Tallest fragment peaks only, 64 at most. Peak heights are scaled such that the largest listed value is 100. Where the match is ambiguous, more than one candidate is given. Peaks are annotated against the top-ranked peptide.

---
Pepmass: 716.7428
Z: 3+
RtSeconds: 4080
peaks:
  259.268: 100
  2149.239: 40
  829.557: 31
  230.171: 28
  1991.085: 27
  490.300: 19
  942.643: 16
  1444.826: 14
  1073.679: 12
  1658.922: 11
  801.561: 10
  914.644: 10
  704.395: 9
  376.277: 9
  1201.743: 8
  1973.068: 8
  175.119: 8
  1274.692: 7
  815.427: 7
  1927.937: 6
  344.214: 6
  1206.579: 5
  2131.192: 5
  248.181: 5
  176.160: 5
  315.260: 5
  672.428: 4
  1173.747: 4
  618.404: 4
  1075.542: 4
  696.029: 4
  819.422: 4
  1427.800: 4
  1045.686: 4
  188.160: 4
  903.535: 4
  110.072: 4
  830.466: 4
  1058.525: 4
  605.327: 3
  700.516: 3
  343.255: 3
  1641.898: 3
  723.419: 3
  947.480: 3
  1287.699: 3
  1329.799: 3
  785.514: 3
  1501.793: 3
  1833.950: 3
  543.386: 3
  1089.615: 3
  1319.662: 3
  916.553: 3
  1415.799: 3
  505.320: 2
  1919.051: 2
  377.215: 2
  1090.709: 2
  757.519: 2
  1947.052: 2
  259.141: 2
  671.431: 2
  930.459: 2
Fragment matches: 175.119: y1 +R | 377.215: y3 +TT | 490.300: y4 +I | 605.327: y5 +D | 704.395: y6 +V | 819.422: y7 +D | 947.480: y8 +Q | 1075.542: y9 +Q | 1206.579: y10 +M | 1319.662: y11 +I | 343.255: b1 +(tmt)-L | 700.516: b2 +K(tmt) | 829.557: b3 +E | 942.643: b4 +I | 1073.679: b5 +M | 1201.743: b6 +Q | 1329.799: b7 +Q | 1444.826: b8 +D | 1658.922: b10 +VD | 259.141: y2-NH3 | 930.459: y8-NH3 | 1427.800: b8-NH3 | 1641.898: b10-NH3 | 315.260: a1 | 801.561: a3 | 914.644: a4 | 1045.686: a5 | 1173.747: a6 | 230.171: whole tag
Proposed sequence: (tmt)-LK(tmt)EIMQQDVDITTR 99%
Formula: C87[13C]8H164N22[15N]2O29S | Protein match: Uncharacterized protein YraE (yraE, O06011) | Precursor neutral mass: 2147.207 Da | Stretches of unproven order: none
Likely co-fragmented peptide: (tmt)-NWGLDIEK(tmt) [z=2] - 376.277: y1 | 505.320: y2 | 618.404: y3 | 815.427: b5 | 903.535: y6 | 1089.615: y7

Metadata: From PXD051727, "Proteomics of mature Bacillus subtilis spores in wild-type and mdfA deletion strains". The sample under study is from Bacillus subtilis PY79. Sample conditions: strain: PY79; material: mature spores; extract: high pH reversed-phase peptide fraction; fraction: 5. The protease here was trypsin. The mass spectrometer was Orbitrap Fusion.